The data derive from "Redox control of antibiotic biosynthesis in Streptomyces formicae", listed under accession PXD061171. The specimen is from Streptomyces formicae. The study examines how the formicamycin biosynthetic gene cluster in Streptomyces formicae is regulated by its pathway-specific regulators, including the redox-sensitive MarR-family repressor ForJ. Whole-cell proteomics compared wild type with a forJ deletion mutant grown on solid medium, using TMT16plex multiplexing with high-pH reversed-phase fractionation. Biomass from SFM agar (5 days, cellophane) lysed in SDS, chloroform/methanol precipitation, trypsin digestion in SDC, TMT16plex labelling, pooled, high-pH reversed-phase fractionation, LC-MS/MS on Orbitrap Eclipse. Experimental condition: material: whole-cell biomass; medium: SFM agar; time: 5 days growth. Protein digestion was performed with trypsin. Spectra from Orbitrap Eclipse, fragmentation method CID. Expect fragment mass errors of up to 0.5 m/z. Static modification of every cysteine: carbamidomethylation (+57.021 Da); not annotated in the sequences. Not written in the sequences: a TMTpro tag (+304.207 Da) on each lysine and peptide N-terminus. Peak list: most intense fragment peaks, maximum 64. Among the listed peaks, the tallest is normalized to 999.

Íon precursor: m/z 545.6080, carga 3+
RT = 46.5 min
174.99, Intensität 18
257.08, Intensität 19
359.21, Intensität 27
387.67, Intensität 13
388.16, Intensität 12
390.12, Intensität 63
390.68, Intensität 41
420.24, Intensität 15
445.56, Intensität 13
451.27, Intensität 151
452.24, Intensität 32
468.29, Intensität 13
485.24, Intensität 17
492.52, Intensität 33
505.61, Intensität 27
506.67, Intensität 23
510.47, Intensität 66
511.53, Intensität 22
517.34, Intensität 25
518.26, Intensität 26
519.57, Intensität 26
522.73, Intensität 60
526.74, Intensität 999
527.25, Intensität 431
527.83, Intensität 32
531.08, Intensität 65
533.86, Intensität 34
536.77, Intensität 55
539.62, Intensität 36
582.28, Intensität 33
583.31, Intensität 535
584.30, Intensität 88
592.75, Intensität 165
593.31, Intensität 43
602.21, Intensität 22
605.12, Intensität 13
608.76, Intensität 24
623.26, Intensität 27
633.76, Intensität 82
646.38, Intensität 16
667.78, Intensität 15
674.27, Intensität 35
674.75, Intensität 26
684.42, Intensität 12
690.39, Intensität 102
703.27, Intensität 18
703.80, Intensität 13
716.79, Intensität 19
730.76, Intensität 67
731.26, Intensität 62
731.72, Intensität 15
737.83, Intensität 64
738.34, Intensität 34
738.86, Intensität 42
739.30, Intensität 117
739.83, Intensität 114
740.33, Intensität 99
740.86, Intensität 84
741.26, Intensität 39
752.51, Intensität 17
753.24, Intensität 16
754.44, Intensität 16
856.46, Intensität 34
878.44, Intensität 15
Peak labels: 451.27 y3, 623.26 y5, 526.74 y9²⁺, 583.31 b2, 856.46 b5, 592.75 b8²⁺, 674.27 b9²⁺, 452.24 y3 M+1
Potential peptides:
  YDTGDRGDYLR | near certain, 99%
Modified residues: only the fixed ones
Formula: C64[13C]7H108N18[15N]2O24
Theoretical neutral mass: 1633.8021 Da
Precursor error: +0.0 ppm
Matched intensity: 44%
Cleavages seen: 5 of 10
Order not shown by the fragments: Y1-D2, T3-D5, G7-D8, L10-R11